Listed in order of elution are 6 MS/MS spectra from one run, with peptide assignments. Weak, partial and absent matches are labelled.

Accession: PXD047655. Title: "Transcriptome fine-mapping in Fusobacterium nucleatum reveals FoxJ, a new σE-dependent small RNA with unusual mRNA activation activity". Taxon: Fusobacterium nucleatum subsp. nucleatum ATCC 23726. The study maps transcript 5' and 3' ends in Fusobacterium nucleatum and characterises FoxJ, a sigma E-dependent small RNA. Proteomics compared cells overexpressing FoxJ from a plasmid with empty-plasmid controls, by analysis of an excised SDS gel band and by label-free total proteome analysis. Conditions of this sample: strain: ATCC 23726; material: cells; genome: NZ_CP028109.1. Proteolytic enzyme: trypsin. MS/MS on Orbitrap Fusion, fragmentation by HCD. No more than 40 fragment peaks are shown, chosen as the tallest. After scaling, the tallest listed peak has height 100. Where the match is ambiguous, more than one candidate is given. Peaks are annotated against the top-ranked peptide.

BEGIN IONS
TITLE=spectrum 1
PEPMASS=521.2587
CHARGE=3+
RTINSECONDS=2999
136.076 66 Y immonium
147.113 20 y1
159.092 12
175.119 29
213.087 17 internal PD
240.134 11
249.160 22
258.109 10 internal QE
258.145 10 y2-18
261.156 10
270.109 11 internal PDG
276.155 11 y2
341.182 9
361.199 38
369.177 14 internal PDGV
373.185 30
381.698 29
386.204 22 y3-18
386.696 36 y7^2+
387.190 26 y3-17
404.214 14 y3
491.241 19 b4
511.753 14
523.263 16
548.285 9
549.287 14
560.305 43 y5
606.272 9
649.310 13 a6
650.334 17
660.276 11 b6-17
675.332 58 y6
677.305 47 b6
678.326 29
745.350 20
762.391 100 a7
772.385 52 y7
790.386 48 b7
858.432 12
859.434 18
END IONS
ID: GNYREGLPDGVQEK
Est. probability: 0.99

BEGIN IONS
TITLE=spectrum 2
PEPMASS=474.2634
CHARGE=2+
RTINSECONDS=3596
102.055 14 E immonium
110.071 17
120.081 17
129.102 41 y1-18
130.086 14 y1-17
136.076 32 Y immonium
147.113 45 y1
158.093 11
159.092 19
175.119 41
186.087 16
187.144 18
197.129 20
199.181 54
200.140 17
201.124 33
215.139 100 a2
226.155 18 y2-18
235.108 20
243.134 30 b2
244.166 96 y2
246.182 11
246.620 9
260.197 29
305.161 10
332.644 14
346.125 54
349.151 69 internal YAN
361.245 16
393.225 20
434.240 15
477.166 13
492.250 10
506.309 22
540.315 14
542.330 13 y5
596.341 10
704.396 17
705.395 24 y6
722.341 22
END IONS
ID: LEYANIPK
Est. probability: 0.99

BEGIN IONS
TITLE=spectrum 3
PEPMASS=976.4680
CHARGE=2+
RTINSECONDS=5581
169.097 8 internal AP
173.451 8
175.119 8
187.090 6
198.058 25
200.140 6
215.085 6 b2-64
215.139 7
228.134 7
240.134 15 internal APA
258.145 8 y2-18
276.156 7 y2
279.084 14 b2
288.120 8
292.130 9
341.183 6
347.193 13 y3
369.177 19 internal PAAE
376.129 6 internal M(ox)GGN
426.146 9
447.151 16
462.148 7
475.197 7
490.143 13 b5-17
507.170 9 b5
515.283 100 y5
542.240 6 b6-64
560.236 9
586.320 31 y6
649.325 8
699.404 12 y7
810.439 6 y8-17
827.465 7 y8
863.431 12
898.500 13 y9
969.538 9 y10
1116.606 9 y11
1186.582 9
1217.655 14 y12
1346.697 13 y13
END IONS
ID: MM(ox)GGNVETFAAQLAPAAEK
Est. probability: 0.60
Runners-up: M(ox)MGGNVETFAAQLAPAAEK (0.35)

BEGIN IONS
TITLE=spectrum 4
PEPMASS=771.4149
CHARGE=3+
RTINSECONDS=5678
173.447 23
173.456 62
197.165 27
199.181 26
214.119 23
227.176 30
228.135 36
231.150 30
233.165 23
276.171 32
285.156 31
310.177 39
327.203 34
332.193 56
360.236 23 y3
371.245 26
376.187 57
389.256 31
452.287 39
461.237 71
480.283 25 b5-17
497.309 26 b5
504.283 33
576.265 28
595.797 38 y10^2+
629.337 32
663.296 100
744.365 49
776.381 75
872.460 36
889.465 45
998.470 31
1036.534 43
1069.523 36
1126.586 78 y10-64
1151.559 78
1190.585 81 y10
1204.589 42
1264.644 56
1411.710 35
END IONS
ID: LGLNVLLVNGEPDQM(ox)TEIGRK
Est. probability: 0.60
Probable co-eluting peptide: KFIDFLISDEGQK, 2+, precursor 770.41. Ions: 276.171 is b2, 332.193 is y3, 389.256 is b3, 461.237 is y4, 504.283 is b4, 576.265 is y5, 663.296 is y6, 776.381 is y7, 889.465 is y8, 1036.534 is y9, 1151.559 is y10, 1264.644 is y11, 1411.710 is y12

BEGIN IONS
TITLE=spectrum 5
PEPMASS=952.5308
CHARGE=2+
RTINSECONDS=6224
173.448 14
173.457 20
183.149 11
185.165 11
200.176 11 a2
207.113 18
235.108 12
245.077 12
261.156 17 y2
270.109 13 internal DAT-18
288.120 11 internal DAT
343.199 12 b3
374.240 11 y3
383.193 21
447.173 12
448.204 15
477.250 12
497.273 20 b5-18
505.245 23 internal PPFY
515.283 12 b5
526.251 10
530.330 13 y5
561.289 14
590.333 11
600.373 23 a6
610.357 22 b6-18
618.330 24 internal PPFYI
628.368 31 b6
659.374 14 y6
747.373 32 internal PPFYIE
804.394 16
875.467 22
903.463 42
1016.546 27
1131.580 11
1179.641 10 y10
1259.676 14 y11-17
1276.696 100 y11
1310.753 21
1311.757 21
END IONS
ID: KVDATIPPFYIEGVINK
Est. probability: 0.99

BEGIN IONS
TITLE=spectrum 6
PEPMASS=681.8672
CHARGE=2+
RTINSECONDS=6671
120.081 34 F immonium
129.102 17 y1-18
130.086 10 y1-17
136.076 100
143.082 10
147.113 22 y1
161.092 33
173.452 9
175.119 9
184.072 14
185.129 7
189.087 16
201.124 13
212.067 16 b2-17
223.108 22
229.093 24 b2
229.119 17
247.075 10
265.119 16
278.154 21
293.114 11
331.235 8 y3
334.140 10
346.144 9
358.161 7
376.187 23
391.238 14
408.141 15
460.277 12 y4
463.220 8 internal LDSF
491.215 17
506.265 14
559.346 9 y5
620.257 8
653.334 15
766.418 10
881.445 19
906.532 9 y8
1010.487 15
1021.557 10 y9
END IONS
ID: NNLDSFLVEAIK
Est. probability: 0.99
Probable co-eluting peptide: TSYEDLFDIMK, 2+, precursor 681.32. Ions: 189.087 is b2, 278.154 is y2, 391.238 is y3, 506.265 is y4, 653.334 is y5, 766.418 is y6, 881.445 is y7, 1010.487 is y8